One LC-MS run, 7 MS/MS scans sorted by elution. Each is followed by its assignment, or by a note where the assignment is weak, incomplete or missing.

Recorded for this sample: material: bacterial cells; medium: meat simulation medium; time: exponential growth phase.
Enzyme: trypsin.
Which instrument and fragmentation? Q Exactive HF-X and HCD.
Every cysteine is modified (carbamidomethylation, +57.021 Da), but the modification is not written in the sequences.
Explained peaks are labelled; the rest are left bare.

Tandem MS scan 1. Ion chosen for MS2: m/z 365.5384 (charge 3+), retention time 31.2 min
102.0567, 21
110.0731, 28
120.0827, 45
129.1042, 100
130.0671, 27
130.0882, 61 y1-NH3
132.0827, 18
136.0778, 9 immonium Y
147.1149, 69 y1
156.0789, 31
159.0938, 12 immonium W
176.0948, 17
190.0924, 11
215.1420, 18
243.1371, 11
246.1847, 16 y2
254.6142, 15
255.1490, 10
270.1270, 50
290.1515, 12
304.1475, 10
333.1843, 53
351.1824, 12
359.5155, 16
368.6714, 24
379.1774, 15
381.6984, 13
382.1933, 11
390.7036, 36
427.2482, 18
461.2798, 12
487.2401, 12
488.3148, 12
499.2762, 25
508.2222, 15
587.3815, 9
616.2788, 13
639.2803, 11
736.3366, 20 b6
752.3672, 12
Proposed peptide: WYLTGDLVK (0.35); or KFTENDLVK picked at isotope +1 (0.25); or anything else (0.40)

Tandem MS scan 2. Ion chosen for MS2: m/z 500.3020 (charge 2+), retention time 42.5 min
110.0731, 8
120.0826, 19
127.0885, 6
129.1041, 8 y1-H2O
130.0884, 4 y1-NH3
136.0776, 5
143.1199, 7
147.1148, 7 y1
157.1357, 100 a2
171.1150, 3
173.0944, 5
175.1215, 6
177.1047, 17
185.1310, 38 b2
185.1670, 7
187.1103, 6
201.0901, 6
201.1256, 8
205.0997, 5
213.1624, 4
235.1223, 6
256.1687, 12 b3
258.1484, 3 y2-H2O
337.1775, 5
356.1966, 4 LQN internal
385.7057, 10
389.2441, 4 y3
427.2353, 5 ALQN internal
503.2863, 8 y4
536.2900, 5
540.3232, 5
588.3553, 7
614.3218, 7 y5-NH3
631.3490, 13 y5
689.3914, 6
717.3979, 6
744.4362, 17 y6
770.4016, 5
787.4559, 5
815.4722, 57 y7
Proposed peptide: AIALQNLEK (0.99)
Formula: C44H78N12O14

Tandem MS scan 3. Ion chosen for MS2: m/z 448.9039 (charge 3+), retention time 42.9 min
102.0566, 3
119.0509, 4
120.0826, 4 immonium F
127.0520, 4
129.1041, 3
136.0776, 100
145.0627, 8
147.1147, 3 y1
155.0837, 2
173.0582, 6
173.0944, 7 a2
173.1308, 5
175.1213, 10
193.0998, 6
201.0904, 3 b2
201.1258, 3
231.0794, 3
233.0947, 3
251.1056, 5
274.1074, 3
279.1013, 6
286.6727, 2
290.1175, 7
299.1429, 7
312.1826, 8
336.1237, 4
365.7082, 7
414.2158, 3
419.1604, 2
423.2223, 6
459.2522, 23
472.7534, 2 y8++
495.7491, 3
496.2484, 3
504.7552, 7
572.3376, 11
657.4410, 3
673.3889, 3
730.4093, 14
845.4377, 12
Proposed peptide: AESLLEHGFVDK (0.90)
Formula: C60H93N15O20

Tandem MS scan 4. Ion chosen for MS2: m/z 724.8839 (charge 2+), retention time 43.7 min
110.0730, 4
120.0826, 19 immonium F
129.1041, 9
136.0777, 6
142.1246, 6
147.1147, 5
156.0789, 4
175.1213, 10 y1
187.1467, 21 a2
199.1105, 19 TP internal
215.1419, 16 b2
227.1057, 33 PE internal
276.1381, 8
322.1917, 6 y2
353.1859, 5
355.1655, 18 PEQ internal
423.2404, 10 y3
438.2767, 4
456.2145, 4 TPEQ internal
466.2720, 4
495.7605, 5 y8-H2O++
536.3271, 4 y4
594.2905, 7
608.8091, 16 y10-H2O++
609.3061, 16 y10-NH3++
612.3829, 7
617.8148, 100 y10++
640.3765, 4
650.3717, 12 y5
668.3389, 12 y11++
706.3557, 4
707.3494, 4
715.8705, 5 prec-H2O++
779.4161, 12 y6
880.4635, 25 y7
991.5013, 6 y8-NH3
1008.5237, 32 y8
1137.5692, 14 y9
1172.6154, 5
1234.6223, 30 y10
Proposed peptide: ITPEQTENLTFR (0.99)
Formula: C63H101N17O22

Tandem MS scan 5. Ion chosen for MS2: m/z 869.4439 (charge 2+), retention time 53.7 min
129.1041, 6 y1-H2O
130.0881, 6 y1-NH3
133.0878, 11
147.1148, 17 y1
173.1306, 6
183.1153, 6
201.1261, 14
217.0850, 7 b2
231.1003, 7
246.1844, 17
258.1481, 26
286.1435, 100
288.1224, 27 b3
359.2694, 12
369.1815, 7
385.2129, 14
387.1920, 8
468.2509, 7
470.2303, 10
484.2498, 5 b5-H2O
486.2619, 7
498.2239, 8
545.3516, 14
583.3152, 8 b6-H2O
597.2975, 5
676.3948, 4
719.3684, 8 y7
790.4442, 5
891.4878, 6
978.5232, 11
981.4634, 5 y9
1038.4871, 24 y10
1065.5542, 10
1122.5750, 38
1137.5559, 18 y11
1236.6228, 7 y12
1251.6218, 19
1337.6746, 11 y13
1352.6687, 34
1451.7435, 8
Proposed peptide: TDAITVVGFDGTEDGLK (0.99)
Formula: C75H120N18O29
Further peaks fit a co-eluting peptide: DGIVTEGSSTNMWIVK [z=2] - 246.18 [y2]; 286.14 [b3]; 359.27 [y3]; 385.21 [b4]; 486.26 [b5]; 545.35 [y4]; 676.39 [y5]; 891.49 [y7]; 978.52 [y8]; 1065.55 [y9]; 1122.58 [y10]; 1251.62 [y11]; 1352.67 [y12]; 1451.74 [y13]

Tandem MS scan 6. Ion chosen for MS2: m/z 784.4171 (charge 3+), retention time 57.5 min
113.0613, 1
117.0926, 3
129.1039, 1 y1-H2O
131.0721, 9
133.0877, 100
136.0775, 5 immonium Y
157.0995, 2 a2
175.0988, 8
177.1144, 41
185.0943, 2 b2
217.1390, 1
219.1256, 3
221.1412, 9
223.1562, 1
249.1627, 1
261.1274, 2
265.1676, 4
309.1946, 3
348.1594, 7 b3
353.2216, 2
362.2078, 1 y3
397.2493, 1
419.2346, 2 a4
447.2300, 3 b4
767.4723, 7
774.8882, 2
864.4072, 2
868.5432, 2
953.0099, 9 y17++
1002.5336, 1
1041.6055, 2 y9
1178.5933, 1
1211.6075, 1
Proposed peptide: SPYVPGWDTHGLPIEQVLTNK (0.90)
Formula: C108H163N27O32

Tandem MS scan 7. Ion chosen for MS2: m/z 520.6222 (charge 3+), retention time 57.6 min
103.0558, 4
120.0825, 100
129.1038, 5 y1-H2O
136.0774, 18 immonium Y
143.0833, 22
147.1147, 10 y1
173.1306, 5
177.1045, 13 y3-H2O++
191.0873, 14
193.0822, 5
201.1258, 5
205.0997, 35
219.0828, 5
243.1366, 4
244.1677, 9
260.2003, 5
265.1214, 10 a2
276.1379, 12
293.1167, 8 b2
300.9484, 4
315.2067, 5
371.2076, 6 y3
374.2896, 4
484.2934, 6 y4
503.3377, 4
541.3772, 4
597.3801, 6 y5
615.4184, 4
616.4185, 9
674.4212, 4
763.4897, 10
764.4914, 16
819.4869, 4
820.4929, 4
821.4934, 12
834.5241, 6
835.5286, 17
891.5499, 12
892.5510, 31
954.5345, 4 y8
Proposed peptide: YEISLEDILISHK (0.99)
Formula: C71H114N16O23